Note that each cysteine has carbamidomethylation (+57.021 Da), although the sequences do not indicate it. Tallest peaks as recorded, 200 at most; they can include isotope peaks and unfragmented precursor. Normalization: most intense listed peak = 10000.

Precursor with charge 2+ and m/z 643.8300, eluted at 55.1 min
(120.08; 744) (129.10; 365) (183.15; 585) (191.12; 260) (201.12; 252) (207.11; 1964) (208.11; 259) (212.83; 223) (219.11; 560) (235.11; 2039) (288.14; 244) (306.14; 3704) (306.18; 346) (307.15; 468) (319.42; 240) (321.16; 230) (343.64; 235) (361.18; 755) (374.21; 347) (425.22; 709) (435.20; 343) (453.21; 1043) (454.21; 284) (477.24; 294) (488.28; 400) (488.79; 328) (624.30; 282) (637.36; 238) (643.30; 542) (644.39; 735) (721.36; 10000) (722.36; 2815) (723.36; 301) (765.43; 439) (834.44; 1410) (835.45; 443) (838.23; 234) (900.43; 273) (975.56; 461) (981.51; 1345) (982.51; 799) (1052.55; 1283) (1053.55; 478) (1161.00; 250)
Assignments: y7 at 721.36, b3 at 306.14, y7 isotope at 722.36, b2 at 235.11, a2 at 207.11, y8 at 834.44, y9 at 981.51, y10 at 1052.55, b4 at 453.21, y9 isotope at 982.51, y7²⁺ at 361.18, imm(F) at 120.08, a4 at 425.22, internal FA at 219.11, y10 isotope at 1053.55, b3 isotope at 307.15, y8 isotope at 835.45, b4-H2O at 435.20, y7 2nd isotope at 723.36, y5 at 477.24, b4 isotope at 454.21, y6 at 624.30, internal FA-CO at 191.12, a2 isotope at 208.11
Candidates, best first:
  SFAFIPFSAGSR - 99%
Elemental formula: C61H87N15O16
Monoisotopic mass: 1285.6455 Da
Matched intensity: 82%
Precursor neutral mass: 1285.645 Da
Stretches of unproven order: S1-F2, S8-R12

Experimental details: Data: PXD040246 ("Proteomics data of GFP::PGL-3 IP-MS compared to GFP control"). Source species: Caenorhabditis elegans. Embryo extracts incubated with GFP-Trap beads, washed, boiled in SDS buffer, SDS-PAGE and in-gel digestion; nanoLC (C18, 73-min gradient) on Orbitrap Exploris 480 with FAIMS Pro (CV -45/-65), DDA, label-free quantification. Sample details: material: embryos; treatment: heat stress (26 °C); extract: GFP-Trap immunoprecipitation. Digest: trypsin. Peptides were fragmented with HCD and the spectra were recorded on Orbitrap Exploris 480.